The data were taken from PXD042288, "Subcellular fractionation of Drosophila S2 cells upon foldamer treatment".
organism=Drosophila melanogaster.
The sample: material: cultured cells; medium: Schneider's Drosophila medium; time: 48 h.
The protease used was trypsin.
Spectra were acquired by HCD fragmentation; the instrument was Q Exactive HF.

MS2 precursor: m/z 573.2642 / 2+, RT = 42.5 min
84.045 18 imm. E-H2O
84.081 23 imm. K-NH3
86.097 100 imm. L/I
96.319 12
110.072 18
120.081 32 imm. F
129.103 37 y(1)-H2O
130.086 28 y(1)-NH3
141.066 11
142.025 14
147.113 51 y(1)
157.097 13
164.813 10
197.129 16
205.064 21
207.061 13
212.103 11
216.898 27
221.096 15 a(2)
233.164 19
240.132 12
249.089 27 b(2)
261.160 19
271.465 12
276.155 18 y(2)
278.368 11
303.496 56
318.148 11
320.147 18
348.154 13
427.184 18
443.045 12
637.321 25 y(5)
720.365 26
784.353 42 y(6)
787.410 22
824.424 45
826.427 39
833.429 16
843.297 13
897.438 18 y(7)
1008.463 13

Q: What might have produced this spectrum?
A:
1. M(ox)TLM(ox)DFVEK, secure, 99%

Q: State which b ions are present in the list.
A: b2.

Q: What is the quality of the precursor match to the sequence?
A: The calculated m/z is 573.2645, so the error is -0.5 ppm.

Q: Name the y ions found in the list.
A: y1, y2, y5, y6 and y7.

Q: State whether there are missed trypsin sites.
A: No site was missed.